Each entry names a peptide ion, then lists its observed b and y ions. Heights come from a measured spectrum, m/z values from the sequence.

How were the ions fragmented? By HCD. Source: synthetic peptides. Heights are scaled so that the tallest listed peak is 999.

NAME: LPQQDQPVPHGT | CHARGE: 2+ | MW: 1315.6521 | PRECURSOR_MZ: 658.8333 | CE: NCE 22
|mz|rel. int.|label|
|---|---|---|
|120.066|3|y(1)|
|177.087|2|y(2)|
|211.144|68|b(2)|
|314.146|70|y(3)|
|339.203|54|b(3)|
|411.199|926|y(4)|
|467.261|67|b(4)|
|510.267|30|y(5)|
|553.765|220|y(10)²⁺|
|570.793|573|b(10)²⁺|
|582.288|200|b(5)|
|599.304|300|b(11)²⁺|
|602.291|999|y(11)²⁺|
|607.320|268|y(6)|
|710.347|177|b(6)|
|735.378|53|y(7)|
|850.405|61|y(8)|
|906.468|519|b(8)|
|978.464|57|y(9)|
|1106.522|60|y(10)|
|1203.575|10|y(11)|

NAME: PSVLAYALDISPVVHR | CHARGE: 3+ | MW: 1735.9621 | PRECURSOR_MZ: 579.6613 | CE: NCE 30
|mz|rel. int.|label|
|---|---|---|
|175.119|81|y(1)|
|185.092|112|b(2)|
|284.160|187|b(3)|
|304.187|414|y(5)²⁺|
|312.178|70|y(2)|
|347.703|252|y(6)²⁺|
|397.245|128|b(4)|
|404.245|41|y(7)²⁺|
|411.246|124|y(3)|
|461.759|27|y(8)²⁺|
|468.282|161|b(5)|
|510.315|82|y(4)|
|518.301|60|y(9)²⁺|
|553.819|33|y(10)²⁺|
|607.367|999|y(5)|
|631.345|257|b(6)|
|635.351|67|y(11)²⁺|
|670.870|64|y(12)²⁺|
|694.399|735|y(6)|
|702.382|254|b(7)|
|727.412|60|y(13)²⁺|
|776.946|35|y(14)²⁺|
|807.484|208|y(7)|
|815.466|61|b(8)|
|820.462|46|y(15)²⁺|
|922.510|321|y(8)|
|930.493|432|b(9)|
|1035.595|111|y(9)|
|1043.577|18|b(10)|
|1106.632|51|y(10)|
|1130.609|20|b(11)|
|1269.695|29|y(11)|

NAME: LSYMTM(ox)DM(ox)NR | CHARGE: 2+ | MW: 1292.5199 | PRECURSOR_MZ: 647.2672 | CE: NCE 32
|mz|rel. int.|label|
|---|---|---|
|175.119|90|y(1)|
|201.123|241|b(2)|
|289.162|76|y(2)|
|349.633|16|y(5)²⁺|
|364.187|200|b(3)|
|400.157|149|y(6)²⁺|
|436.197|184|y(3)|
|465.678|137|y(7)²⁺|
|547.209|105|y(8)²⁺|
|551.224|239|y(4)|
|590.725|11|y(9)²⁺|
|698.260|297|y(5)|
|799.307|999|y(6)|
|930.348|507|y(7)|
|1093.411|210|y(8)|
|1180.443|160|y(9)|

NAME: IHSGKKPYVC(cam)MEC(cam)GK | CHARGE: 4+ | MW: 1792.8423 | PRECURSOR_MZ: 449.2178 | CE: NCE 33
|mz|rel. int.|label|
|---|---|---|
|147.113|381|y(1)|
|204.134|527|y(2)|
|251.150|999|b(2)|
|262.153|53|b(5)²⁺|
|338.182|136|b(3)|
|364.165|942|y(3)|
|390.874|71|b(10)³⁺|
|395.204|64|b(4)|
|456.259|89|b(8)²⁺|
|493.208|657|y(4)|
|505.793|73|b(9)²⁺|
|560.927|68|y(14)³⁺|
|585.808|156|b(10)²⁺|
|624.248|537|y(5)|
|772.357|64|y(13)²⁺|
|784.279|198|y(6)|

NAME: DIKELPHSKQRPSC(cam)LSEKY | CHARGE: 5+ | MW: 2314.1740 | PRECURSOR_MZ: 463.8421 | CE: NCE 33
|mz|rel. int.|label|
|---|---|---|
|182.081|407|y(1)|
|229.118|169|b(2)|
|263.629|104|y(4)²⁺|
|310.176|762|y(2)|
|320.171|23|y(5)²⁺|
|417.229|114|b(7)²⁺|
|439.219|298|y(3)|
|444.918|91|b(11)³⁺|
|460.745|38|b(8)²⁺|
|465.906|21|y(11)³⁺|
|486.256|185|b(4)|
|506.279|255|b(13)³⁺|
|524.793|75|b(9)²⁺|
|526.251|999|y(4)|
|559.623|574|b(14)³⁺|
|572.954|27|y(14)³⁺|
|597.317|79|b(15)³⁺|
|599.340|105|b(5)|
|639.335|76|y(5)|
|666.873|60|b(11)²⁺|
|696.393|45|b(6)|

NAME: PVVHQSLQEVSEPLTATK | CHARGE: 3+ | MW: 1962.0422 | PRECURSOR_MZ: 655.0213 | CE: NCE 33
|mz|rel. int.|label|
|---|---|---|
|147.113|199|y(1)|
|197.128|157|b(2)|
|248.160|118|y(2)|
|281.161|70|b(5)²⁺|
|296.197|49|b(3)|
|315.695|88|y(6)²⁺|
|319.198|148|y(3)|
|324.677|227|b(6)²⁺|
|381.219|115|b(7)²⁺|
|420.245|270|y(4)|
|433.256|114|b(4)|
|445.248|534|b(8)²⁺|
|509.769|497|b(9)²⁺|
|533.329|80|y(5)|
|559.304|37|b(10)²⁺|
|561.314|159|b(5)|
|630.382|999|y(6)|
|648.346|225|b(6)|
|759.425|145|y(7)|
|761.430|307|b(7)|
|846.457|802|y(8)|
|889.489|241|b(8)|
|945.525|212|y(9)|
|1018.532|324|b(9)|
|1074.568|174|y(10)|

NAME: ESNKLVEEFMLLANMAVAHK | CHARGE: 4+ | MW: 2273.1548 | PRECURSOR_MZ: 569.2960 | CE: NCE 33
|mz|rel. int.|label|
|---|---|---|
|147.113|172|y(1)|
|284.172|348|y(2)|
|355.209|351|y(3)|
|385.703|77|y(7)²⁺|
|421.221|271|y(8)²⁺|
|454.277|394|y(4)|
|459.220|80|b(4)|
|465.232|32|b(8)²⁺|
|477.763|377|y(9)²⁺|
|525.314|555|y(5)|
|534.305|428|y(10)²⁺|
|538.767|90|b(9)²⁺|
|572.304|123|b(5)|
|599.825|198|y(11)²⁺|
|604.287|32|b(10)²⁺|
|656.355|328|y(6)|
|671.372|114|b(6)|
|673.360|133|y(12)²⁺|
|770.398|518|y(7)|
|800.415|39|b(7)|
|841.435|999|y(8)|
|929.457|151|b(8)|
|954.519|600|y(9)|
|1067.603|224|y(10)|
|1076.526|132|b(9)|
|1198.644|42|y(11)|
|1207.566|43|b(10)|

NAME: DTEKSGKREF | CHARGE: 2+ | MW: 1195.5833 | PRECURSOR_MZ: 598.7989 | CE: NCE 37
|mz|rel. int.|label|
|---|---|---|
|166.086|178|y(1)|
|217.082|137|b(2)|
|426.240|182|y(7)²⁺|
|451.230|100|y(3)|
|490.762|109|y(8)²⁺|
|541.285|156|y(9)²⁺|
|636.346|298|y(5)|
|723.378|999|y(6)|
|851.473|364|y(7)|
|980.516|170|y(8)|

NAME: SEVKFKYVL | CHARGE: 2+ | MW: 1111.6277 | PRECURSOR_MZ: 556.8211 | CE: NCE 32
|mz|rel. int.|label|
|---|---|---|
|132.102|256|y(1)|
|217.082|999|b(2)|
|231.170|194|y(2)|
|316.150|129|b(3)|
|399.250|84|y(6)²⁺|
|441.740|243|b(7)²⁺|
|444.245|48|b(4)|
|448.784|145|y(7)²⁺|
|491.274|322|b(8)²⁺|
|522.329|118|y(4)|
|591.314|208|b(5)|
|669.397|236|y(5)|
|719.409|206|b(6)|
|797.492|305|y(6)|
|882.472|312|b(7)|
|896.560|139|y(7)|
|981.540|75|b(8)|

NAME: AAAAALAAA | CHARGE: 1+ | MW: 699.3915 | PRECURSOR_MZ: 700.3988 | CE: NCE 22
|mz|rel. int.|label|
|---|---|---|
|143.081|1|b(2)|
|161.092|4|y(2)|
|214.119|9|b(3)|
|232.129|4|y(3)|
|285.156|50|b(4)|
|345.213|33|y(4)|
|356.193|204|b(5)|
|416.250|30|y(5)|
|469.277|636|b(6)|
|487.287|19|y(6)|
|540.314|999|b(7)|
|558.325|13|y(7)|
|611.351|745|b(8)|
|629.362|1|y(8)|

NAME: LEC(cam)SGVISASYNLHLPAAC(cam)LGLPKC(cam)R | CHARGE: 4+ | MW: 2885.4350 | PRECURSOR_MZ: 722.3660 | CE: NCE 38
|mz|rel. int.|label|
|---|---|---|
|175.119|186|y(1)|
|243.134|339|b(2)|
|280.652|160|y(4)²⁺|
|335.150|82|y(2)|
|337.194|36|y(5)²⁺|
|365.705|17|y(6)²⁺|
|403.165|90|b(3)|
|422.247|31|y(7)²⁺|
|463.245|61|y(3)|
|502.262|35|y(8)²⁺|
|537.781|28|y(9)²⁺|
|560.297|821|y(4)|
|573.300|31|y(10)²⁺|
|621.826|112|y(11)²⁺|
|646.286|25|b(6)|
|657.341|22|y(17)³⁺|
|673.381|93|y(5)|
|678.368|40|y(12)²⁺|
|710.031|17|y(19)³⁺|
|730.403|475|y(6)|
|746.897|29|y(13)²⁺|
|803.439|20|y(14)²⁺|
|843.487|162|y(7)|
|851.438|13|b(24)³⁺|
|860.461|18|y(15)²⁺|
|941.993|20|y(16)²⁺|
|942.470|19|b(18)²⁺|
|985.509|25|y(17)²⁺|
|1003.518|125|y(8)|
|1021.027|13|y(18)²⁺|
|1064.543|65|y(19)²⁺|
|1074.555|105|y(9)|
|1121.085|27|y(20)²⁺|
|1145.592|52|y(10)|
|1242.645|999|y(11)|
|1242.646|999|y(23)²⁺|
|1355.729|205|y(12)|
|1492.787|97|y(13)|

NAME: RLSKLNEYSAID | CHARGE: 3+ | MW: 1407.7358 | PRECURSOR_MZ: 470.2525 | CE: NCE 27
|mz|rel. int.|label|
|---|---|---|
|134.045|999|y(1)|
|247.129|128|y(2)|
|270.192|40|b(2)|
|356.727|15|b(6)²⁺|
|357.224|65|b(3)|
|421.248|39|b(7)²⁺|
|485.319|24|b(4)|
|502.780|92|b(8)²⁺|
|546.296|113|b(9)²⁺|
|581.814|705|b(10)²⁺|
|598.404|54|b(5)|
|626.825|19|y(11)²⁺|
|712.446|45|b(6)|
|841.489|65|b(7)|
|1004.552|19|b(8)|
|1162.621|52|b(10)|